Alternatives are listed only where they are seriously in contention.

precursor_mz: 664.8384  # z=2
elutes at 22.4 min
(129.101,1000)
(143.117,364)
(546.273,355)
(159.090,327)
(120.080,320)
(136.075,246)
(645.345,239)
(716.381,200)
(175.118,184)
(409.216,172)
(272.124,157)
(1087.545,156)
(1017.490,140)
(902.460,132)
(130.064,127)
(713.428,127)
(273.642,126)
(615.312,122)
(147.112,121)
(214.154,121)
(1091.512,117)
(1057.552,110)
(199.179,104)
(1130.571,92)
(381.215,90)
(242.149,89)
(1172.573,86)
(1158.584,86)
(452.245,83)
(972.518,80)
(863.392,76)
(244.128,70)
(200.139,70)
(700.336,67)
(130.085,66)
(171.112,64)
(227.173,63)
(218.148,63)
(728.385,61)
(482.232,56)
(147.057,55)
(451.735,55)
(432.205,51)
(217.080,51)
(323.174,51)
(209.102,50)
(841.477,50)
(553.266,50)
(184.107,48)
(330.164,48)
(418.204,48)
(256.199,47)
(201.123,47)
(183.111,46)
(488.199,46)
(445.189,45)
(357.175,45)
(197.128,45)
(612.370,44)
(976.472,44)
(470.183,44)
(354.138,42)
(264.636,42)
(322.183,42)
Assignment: (cam)-VDSELIYAYAK
Match confidence: 0.85
Chemical formula: C61H93N13O20; Calculated mass: 1327.6660 Da; Error: -2.8 ppm; Intensity explained: 35%; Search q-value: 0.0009; Residues whose order the peaks leave open: S3-E4
Ions assigned: 147.112: y1+, 218.148: y2+, 381.215: y3+, 452.245: y4+, 615.312: y5+, 728.385: y6+, 841.477: y7+, 1057.552: y9+, 1172.573: y10+, 272.124: b2+, 488.199: b4+, 130.085: y1-NH3+, 200.139: y2-H2O+, 201.123: y2-NH3+, 470.183: b4-H2O+, 129.101: a1+, 244.128: a2+, 330.164: int. SEL, 445.189: int. DSEL, 136.075: Imm-Y

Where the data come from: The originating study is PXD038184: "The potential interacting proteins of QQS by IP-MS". Source organism: Arabidopsis thaliana. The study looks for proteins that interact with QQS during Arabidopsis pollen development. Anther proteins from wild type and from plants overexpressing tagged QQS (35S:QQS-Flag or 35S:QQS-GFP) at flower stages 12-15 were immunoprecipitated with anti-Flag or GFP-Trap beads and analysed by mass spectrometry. The sample: material: anthers; time: flower stage 12-15; extract: immunoprecipitate. Proteins were proteolysed with trypsin. Fragmentation: HCD; instrument: LTQ.